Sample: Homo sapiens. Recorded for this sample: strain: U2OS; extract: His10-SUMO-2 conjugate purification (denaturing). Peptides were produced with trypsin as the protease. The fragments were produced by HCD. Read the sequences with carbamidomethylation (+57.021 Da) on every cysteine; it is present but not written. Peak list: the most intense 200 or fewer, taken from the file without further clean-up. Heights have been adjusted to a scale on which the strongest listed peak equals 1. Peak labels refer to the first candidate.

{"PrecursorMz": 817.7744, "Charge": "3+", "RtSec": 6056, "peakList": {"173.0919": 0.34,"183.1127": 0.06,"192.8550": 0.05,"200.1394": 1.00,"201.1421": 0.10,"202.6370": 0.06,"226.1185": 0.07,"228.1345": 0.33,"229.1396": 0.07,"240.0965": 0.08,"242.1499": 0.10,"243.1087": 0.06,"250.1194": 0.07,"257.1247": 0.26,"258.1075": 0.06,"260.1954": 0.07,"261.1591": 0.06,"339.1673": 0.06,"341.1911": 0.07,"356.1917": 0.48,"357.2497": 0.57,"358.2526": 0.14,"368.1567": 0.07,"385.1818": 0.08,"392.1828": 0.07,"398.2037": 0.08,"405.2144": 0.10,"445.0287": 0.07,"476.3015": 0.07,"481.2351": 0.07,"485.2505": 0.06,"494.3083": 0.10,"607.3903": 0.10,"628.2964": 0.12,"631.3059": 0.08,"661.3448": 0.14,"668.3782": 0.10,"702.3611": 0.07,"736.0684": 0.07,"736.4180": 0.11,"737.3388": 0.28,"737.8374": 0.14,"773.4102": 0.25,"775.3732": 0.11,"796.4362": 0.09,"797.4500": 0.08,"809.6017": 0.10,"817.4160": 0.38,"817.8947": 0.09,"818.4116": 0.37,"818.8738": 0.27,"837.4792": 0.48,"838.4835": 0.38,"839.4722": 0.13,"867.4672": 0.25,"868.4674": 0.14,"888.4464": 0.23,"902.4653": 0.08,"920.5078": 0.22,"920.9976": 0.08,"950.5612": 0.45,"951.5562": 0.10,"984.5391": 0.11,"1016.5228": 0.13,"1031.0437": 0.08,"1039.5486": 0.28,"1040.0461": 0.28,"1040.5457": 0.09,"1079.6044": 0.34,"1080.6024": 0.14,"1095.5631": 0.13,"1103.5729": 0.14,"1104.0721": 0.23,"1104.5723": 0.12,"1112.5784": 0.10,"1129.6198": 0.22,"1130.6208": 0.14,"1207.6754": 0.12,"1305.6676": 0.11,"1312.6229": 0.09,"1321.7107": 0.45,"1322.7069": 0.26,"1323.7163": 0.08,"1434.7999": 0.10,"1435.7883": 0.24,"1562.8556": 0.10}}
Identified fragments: [(260.1954, "y2"), (357.2497, "y3"), (494.3083, "y4"), (607.3903, "y5"), (837.4792, "y7"), (950.5612, "y8"), (1079.6044, "y9"), (1207.6754, "y10"), (1321.7107, "y11"), (1434.7999, "y12"), (1562.8556, "y13"), (228.1345, "b2"), (356.1917, "b3"), (775.3732, "b6"), (888.4464, "b7"), (1016.5228, "b8"), (1129.6198, "b9"), (476.3015, "y4-H2O"), (773.4102, "y13-NH3²⁺"), (1039.5486, "y17-NH3²⁺"), (1103.5729, "y18-NH3²⁺"), (339.1673, "b3-NH3"), (1112.5784, "b9-NH3"), (200.1394, "a2"), (240.0965, "internal QE-H2O"), (242.1499, "internal LQ"), (243.1087, "internal NQ"), (257.1247, "internal QQ"), (258.1075, "internal QE"), (385.1818, "internal QQQ"), (405.2144, "internal QYL"), (201.1421, "a2 13C"), (229.1396, "b2 13C"), (358.2526, "y3 13C"), (838.4835, "y7 13C"), (951.5562, "y8 13C"), (1040.0461, "y17-NH3²⁺ 13C"), (1040.5457, "y17-NH3²⁺ 13C2"), (1080.6024, "y9 13C"), (1104.0721, "y18-NH3²⁺ 13C"), (1104.5723, "y18-NH3²⁺ 13C2"), (1130.6208, "b9 13C"), (1322.7069, "y11 13C"), (1323.7163, "y11 13C2")]
What it could be:
1) NLQQQYLQINQEITELHPLK as its M+1 isotope, fairly confident, 90%
PTMs: none
Monoisotopic mass: 2449.2965 Da
Share of listed intensity explained: 63%
Bonds covered: 14 of 19
Precursor neutral mass: 2450.301 Da (M+1 peak)